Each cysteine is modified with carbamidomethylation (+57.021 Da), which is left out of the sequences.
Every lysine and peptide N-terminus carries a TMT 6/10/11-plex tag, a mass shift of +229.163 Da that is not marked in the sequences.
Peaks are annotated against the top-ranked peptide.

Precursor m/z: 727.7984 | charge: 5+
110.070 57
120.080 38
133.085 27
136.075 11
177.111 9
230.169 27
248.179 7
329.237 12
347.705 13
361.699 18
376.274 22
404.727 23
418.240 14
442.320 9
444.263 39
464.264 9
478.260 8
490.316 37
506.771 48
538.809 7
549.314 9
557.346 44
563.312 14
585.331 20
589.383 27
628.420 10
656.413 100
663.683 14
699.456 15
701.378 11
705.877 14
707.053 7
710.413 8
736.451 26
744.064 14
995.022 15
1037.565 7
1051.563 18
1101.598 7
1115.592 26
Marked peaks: 376.27 y1, 490.32 y2, 589.38 y3, 736.45 y4, 585.33 b3, 361.70 b4++, 418.24 b5++, 538.81 b7++, 995.02 b15++, 663.68 b15+++, 1051.56 b16++, 701.38 b16+++, 1115.59 b17++, 744.06 b17+++, 110.07 immonium H, 120.08 immonium F, 230.17 whole tag
Possible peptides:
#1 AFHHLLQTLNRPDSELQLNTGNGLFVNK (very likely, 90%)
Mods: only the fixed ones
Chemical formula: C157[13C]8H262N44[15N]2O46
Calculated mass: 3633.9785 Da
Error: -6.3 ppm
Matched intensity: 47%
Bond coverage: 11 of 27
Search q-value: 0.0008

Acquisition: They suggest casein labelled with tandem mass tags (TMT) and measured in four runs, possibly as a method or standard test. Proteolysis: trypsin. Fragmentation | HCD.